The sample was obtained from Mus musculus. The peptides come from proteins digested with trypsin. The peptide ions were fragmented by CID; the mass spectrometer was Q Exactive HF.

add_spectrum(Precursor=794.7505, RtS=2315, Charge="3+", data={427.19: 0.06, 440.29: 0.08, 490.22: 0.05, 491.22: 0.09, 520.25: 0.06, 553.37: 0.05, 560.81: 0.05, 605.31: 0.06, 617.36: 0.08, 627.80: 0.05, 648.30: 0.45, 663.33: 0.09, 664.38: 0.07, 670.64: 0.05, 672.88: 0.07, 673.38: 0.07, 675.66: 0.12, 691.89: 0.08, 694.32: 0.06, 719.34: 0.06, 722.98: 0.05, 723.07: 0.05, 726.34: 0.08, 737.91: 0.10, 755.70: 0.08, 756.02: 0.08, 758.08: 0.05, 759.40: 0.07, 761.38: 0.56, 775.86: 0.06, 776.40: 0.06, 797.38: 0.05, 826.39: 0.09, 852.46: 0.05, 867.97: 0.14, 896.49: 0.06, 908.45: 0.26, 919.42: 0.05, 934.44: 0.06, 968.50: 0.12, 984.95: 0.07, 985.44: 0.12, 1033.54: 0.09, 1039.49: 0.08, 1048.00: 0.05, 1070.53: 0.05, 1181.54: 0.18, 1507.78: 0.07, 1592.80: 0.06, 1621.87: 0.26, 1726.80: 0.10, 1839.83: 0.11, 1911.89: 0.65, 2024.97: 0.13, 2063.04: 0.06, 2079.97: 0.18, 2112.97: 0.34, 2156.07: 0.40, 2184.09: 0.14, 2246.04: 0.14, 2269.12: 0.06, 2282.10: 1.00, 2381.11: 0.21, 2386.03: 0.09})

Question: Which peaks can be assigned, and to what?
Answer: y4 at 490.22, y6 +GT at 648.30, y7 +I at 761.38, y8 +F at 908.45, y9 +M at 1039.49, y9++ at 520.25, y17++ at 968.50, y19 +GY at 2156.07, y20 +L at 2269.12, b6 at 663.33, b13++ at 737.91, b14 +F at 1621.87, b15++ +I at 867.97, b16++ +G at 896.49

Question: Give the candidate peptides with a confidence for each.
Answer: LLGYSEKPLTLQMFIGTADER
Match confidence: 0.99

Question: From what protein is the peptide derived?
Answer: Nuclear factor of activated T-cells, cytoplasmic 4 (Nfatc4, Q8K120), residues 454 to 474.

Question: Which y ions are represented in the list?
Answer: y4, y6, y7, y8, y9, y17, y19 and y20.

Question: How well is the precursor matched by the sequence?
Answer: The calculated value is m/z 794.7506, and the resulting error is -0.2 ppm.

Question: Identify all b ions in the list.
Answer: b6, b13, b14, b15 and b16.